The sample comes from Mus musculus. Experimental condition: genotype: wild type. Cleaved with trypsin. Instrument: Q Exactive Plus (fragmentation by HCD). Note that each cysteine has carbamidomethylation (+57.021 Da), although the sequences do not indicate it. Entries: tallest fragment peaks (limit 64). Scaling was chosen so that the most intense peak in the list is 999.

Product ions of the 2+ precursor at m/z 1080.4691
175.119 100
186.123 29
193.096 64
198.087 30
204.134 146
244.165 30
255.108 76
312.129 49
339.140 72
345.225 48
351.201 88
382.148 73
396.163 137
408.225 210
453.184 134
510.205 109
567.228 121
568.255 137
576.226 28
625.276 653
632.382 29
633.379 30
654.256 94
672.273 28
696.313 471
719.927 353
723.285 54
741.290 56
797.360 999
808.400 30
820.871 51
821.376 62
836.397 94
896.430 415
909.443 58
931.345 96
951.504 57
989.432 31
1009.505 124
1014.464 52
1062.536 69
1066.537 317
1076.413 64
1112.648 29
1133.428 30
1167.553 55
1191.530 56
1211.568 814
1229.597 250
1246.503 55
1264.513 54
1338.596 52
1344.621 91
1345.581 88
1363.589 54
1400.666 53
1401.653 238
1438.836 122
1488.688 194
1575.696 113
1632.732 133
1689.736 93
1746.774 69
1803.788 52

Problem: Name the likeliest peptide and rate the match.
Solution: AGGGGGGGGGSSGDYGLVTAGCGFGK
Reliability: strong
Other possibilities: none in contention

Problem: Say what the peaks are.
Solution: 204.134 (y2); 351.201 (y3); 408.225 (y4); 568.255 (y5); 625.276 (y6); 696.313 (y7); 797.360 (y8); 896.430 (y9); 1009.505 (y10); 1066.537 (y11); 1229.597 (y12); 1344.621 (y13); 1401.653 (y14); 1488.688 (y15); 1575.696 (y16); 1632.732 (y17); 1689.736 (y18); 1746.774 (y19); 1803.788 (y20); 672.273 (b11); 931.345 (b14); 1264.513 (b17); 1363.589 (b18); 186.123 (y2-H2O); 339.140 (b6-H2O); 396.163 (b7-H2O); 453.184 (b8-H2O); 510.205 (b9-H2O); 567.228 (b10-H2O); 654.256 (b11-H2O); 741.290 (b12-H2O); 1076.413 (b15-H2O); 1133.428 (b16-H2O); 1246.503 (b17-H2O); 1345.581 (b18-H2O)

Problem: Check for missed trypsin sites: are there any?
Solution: None were missed.

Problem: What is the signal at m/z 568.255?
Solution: The peak at m/z 568.255 is the ion y5, which here means the last 5 residues (CGFGK), charge 1+.

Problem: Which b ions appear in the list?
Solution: b11, b14, b17 and b18.